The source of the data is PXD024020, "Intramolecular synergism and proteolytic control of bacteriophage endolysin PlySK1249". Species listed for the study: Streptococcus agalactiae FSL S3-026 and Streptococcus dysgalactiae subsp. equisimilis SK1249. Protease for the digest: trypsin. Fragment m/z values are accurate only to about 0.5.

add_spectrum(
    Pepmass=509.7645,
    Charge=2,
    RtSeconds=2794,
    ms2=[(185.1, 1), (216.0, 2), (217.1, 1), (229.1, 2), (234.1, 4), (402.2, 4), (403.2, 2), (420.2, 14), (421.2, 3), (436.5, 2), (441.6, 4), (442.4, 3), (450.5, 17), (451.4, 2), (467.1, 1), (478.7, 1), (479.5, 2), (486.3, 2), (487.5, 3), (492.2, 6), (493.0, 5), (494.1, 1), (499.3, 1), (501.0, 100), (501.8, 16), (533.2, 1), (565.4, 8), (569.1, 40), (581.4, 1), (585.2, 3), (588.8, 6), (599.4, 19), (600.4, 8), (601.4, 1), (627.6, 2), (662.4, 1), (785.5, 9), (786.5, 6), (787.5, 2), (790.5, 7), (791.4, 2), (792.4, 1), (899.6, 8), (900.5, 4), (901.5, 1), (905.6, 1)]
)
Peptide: LDKEIWNT
How sure: very strong
Mods: none
Elemental formula: C46H71N11O15
Precursor error: +1.3 ppm
Cleavages seen: 5 of 7
Cleavage: one end was not made by the enzyme
What each peak is:
| m/z | ion |
|---|---|
| 229.1 | b2 |
| 234.1 | y2 |
| 402.2 | y3-18 |
| 420.2 | y3 |
| 421.2 | y3 iso1 |
| 450.5 | b7^2 |
| 486.3 | b4 |
| 501.0 | p-18^2 |
| 599.4 | b5 |
| 600.4 | b5 iso1 |
| 785.5 | b6 |
| 786.5 | b6 iso1 |
| 790.5 | y6 |
| 791.4 | y6 iso1 |
| 899.6 | b7 |
| 900.5 | b7 iso1 |